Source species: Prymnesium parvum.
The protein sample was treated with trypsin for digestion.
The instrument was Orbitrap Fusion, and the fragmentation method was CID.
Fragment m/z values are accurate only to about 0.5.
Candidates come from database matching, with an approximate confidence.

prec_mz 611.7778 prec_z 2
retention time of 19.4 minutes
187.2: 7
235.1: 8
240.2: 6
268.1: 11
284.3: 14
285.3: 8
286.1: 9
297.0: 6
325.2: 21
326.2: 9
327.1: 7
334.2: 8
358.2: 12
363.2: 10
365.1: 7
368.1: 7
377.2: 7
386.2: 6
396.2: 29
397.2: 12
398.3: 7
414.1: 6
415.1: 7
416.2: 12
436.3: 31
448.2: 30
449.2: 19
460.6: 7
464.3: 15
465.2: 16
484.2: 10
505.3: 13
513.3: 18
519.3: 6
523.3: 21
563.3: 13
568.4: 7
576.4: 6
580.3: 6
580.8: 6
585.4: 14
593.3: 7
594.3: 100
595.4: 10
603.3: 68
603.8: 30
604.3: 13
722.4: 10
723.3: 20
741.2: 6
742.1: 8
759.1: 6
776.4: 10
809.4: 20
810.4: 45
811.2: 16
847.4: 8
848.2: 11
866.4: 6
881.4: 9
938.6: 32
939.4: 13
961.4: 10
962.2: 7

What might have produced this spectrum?
1. EGVGASEETSTR, 99%

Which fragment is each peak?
[(363.2, "y(3)"), (464.3, "y(4)"), (593.3, "y(5)"), (722.4, "y(6)"), (809.4, "y(7)"), (187.2, "b(2)"), (286.1, "b(3)"), (414.1, "b(5)"), (268.1, "b(3)-H2O"), (325.2, "b(4)-H2O"), (396.2, "b(5)-H2O"), (741.2, "b(8)-H2O"), (386.2, "a(5)")]

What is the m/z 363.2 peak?
The ion y(3) accounts for m/z 363.2: the last 3 residues (STR), charge 1+.

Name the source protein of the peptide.
Protein kinase domain-containing protein (AB1Y20_017564, A0AB34JPQ0), residues 123 to 134.

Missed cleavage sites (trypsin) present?
No, none.

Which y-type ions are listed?
y3, y4, y5, y6 and y7.